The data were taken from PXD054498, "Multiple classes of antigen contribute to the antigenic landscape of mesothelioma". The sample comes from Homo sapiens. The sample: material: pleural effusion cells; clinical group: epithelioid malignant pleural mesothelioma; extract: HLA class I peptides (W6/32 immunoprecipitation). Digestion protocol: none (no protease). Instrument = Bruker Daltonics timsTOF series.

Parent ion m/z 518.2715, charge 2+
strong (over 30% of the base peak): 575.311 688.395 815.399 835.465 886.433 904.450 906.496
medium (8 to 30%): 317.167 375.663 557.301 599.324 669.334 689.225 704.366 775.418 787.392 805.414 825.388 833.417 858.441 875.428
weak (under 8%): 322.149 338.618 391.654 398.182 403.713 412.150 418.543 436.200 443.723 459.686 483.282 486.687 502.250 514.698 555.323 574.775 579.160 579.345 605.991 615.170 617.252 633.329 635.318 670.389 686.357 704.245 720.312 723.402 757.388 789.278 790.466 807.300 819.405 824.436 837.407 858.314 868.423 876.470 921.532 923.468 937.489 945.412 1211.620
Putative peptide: EAFLRSEAL - very high, 99%
Calculated mass: 1034.5397 Da | Cleavages seen: 7 of 8 | Source protein: Carnosine synthase 1 (CARNS1, A5YM72) | Location: 148-156 | Taxon: Homo sapiens
Interpreted peaks: 575.311 -> y5; 688.395 -> y6; 835.465 -> y7; 906.496 -> y8; 704.366 -> b6; 833.417 -> b7; 904.450 -> b8; 557.301 -> y5-H2O; 670.389 -> y6-H2O; 599.324 -> b5-H2O; 686.357 -> b6-H2O; 815.399 -> b7-H2O; 886.433 -> b8-H2O; 443.723 -> b8-H2O^2; 805.414 -> a7